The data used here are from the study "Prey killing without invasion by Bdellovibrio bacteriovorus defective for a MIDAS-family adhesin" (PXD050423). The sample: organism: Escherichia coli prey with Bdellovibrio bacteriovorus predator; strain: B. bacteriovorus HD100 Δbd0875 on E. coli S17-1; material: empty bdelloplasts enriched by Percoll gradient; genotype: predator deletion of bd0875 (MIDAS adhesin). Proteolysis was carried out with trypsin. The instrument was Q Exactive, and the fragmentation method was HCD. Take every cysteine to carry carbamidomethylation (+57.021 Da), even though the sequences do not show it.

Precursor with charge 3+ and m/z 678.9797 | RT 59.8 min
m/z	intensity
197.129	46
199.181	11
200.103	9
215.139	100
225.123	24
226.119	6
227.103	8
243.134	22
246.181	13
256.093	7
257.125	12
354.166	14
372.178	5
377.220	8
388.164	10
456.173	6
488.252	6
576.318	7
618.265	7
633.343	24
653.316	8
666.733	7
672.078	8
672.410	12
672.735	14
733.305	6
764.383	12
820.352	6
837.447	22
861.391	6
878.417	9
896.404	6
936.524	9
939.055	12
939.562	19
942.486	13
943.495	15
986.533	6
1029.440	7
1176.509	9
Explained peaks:
m/z 246.181: y2
m/z 377.220: y3
m/z 576.318: y5
m/z 633.343: y6
m/z 764.383: y7
m/z 878.417: y8
m/z 243.134: b2
m/z 372.178: b3
m/z 488.252: y4-17
m/z 861.391: y8-17
m/z 225.123: b2-18
m/z 354.166: b3-18
m/z 215.139: a2
m/z 200.103: int. AQ
m/z 257.125: int. GAQ
m/z 388.164: int. MGAQ
Candidates:
1. EIELEDKFENMGAQMVK with an aluminium ion in place of three protons (+23.958 Da); the site is not settled, probability 0.90
Measured neutral mass: 2033.917 Da